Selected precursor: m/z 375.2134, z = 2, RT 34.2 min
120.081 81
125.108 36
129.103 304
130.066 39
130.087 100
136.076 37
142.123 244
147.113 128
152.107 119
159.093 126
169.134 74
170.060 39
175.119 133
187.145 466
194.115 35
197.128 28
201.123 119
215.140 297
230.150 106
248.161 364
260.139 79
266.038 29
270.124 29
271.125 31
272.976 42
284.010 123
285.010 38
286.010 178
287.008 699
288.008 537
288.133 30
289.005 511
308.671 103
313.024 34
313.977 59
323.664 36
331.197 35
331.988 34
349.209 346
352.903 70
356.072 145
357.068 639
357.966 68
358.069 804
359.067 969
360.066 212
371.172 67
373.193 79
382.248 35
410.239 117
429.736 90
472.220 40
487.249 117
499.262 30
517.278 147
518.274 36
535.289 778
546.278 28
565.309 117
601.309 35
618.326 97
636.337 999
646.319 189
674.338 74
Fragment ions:
147.113 → y1 +K
248.161 → y2 +T
349.209 → y3 +T
535.289 → y4 +W
636.337 → y5 +T
215.140 → b2 +LT
129.103 → y1-18
130.087 → y1-17
230.150 → y2-18
331.197 → y3-18
517.278 → y4-18
618.326 → y5-18
197.128 → b2-18
187.145 → a2
159.093 → immonium W
Suggested sequence: LTWTTK, 99%
Modifications: none
Elemental formula: C35H56N8O10
Calculated mass: 748.4119 Da
Precursor mass error: +0.4 ppm
Backbone bonds with an ion: 5 of 5
Precursor neutral mass: 748.412 Da

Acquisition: Sample species: Homo sapiens. The protein sample was treated with trypsin for digestion. The data were collected using HCD fragmentation.